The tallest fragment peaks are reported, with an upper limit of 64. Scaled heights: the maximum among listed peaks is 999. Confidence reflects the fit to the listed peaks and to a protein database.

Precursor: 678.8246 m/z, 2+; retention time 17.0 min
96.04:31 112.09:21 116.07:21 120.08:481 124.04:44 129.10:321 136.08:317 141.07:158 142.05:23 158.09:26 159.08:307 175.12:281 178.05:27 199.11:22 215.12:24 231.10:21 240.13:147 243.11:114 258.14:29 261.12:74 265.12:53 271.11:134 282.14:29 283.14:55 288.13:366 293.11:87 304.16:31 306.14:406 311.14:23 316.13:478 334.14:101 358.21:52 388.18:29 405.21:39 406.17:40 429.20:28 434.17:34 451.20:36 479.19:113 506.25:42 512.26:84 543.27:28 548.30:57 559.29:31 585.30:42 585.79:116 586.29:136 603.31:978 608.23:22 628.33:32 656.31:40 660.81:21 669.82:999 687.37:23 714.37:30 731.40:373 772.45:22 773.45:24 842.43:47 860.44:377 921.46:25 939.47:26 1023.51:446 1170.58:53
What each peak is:
immonium R-NH3 112.09
immonium F 120.08
immonium Y 136.08
y1-NH3 158.09
a1 159.08
y1 175.12
PT internal 199.11
TE internal 231.10
EK-H2O internal 240.13
EK internal 258.14
YE-CO internal 265.12
FY-CO internal 283.14
YE internal 293.11
y2 304.16
a2 306.14
FY internal 311.14
b2-H2O 316.13
b2 334.14
y3-NH3 388.18
y3 405.21
PTTE internal 429.20
b3-H2O 479.19
y4 506.25
y8++ 512.26
y5-H2O 585.30
y9++ 585.79
y5-NH3 586.29
y5 603.31
b4-H2O 608.23
parent-H2O++ 669.82
y6-NH3 714.37
y6 731.40
y7-H2O 842.43
y7 860.44
y8 1023.51
y9 1170.58
Proposed sequence: [+57.0215]-EFYEKPTTER
Estimated confidence: 45%
Next best: E[+57.0215]FYEKPTTER (40%)
Positional isomers that this scan does not fully resolve.

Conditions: Sample conditions: method: data-dependent acquisition. Digestion of the proteins employed trypsin. MS2 fragmentation method: HCD.